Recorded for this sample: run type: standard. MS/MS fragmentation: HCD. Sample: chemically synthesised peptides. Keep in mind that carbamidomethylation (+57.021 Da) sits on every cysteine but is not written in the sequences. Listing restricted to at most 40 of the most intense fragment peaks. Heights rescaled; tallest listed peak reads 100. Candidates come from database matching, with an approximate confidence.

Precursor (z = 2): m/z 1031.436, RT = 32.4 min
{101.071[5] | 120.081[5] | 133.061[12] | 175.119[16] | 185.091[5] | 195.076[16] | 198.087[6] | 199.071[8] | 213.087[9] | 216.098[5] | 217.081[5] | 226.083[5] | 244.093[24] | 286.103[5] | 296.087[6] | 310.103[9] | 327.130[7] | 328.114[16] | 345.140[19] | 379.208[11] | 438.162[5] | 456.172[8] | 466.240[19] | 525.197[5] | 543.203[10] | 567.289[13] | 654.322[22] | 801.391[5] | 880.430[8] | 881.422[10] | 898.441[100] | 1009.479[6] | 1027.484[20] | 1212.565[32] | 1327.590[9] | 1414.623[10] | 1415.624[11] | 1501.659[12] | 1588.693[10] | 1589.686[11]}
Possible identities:
1. ETDQSSSDGQEPFSTSGFR [99%]
Chemical formula: C84H124N24O37
Calculated monoisotopic mass: 2060.8559 Da
Residues the ladder does not order: E1-Q4, G9-Q10, G17-F18
Peaks accounted for:
  101.071 immonium Q
  120.081 immonium F
  175.119 y1
  198.087 internal QS-H2O
  199.071 internal TD-H2O
  213.087 b2-H2O
  216.098 internal QS
  217.081 internal TD
  244.093 internal DQ
  327.130 internal TDQ-H2O
  328.114 b3-H2O
  345.140 internal TDQ
  379.208 y3
  456.172 b4-H2O
  466.240 y4
  543.203 b5-H2O
  567.289 y5
  654.322 y6
  801.391 y7
  880.430 y8-H2O
  881.422 y8-NH3
  898.441 y8
  1009.479 y9-H2O
  1027.484 y9
  1212.565 y11
  1327.590 y12
  1414.623 y13
  1415.624 y13+i
  1501.659 y14
  1588.693 y15
  1589.686 y15+i